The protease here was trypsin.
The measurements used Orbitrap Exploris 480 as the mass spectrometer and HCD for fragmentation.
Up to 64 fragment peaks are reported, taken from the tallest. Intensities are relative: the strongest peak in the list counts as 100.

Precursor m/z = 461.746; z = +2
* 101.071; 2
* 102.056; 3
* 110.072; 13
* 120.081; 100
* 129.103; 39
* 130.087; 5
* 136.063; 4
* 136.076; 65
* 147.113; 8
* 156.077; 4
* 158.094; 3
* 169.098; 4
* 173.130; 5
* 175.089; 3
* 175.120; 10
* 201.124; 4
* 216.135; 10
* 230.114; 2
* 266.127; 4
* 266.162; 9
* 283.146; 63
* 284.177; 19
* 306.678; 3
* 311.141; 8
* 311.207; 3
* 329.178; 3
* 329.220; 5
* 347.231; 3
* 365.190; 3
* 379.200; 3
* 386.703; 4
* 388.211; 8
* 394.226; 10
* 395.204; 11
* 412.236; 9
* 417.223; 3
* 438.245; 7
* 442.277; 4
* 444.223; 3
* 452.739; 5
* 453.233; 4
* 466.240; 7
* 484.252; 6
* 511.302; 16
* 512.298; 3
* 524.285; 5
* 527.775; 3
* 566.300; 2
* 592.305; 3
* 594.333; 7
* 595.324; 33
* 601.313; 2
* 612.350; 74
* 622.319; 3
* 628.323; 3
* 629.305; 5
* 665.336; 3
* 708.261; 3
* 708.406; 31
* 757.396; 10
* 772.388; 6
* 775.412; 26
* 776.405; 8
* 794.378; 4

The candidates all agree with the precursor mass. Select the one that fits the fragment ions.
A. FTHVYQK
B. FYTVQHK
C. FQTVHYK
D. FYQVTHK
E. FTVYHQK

B, which is FYTVQHK.

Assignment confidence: confident
Annotation: 101.071: immonium Q; 110.072: immonium H; 120.081: immonium F; 129.103: y1-H2O; 130.087: y1-NH3; 136.076: immonium Y; 147.113: y1; 173.130: internal TV-CO; 201.124: internal TV; 266.127: internal QH; 266.162: y2-H2O; 283.146: a2; 284.177: y2; 306.678: y5(2+); 311.141: b2; 379.200: y6-H2O(2+); 388.211: y6(2+); 395.204: y3-NH3; 412.236: y3; 452.739: prec-H2O(2+); 453.233: prec-NH3(2+); 511.302: y4; 594.333: y5-H2O; 595.324: y5-NH3; 612.350: y5; 757.396: y6-H2O; 775.412: y6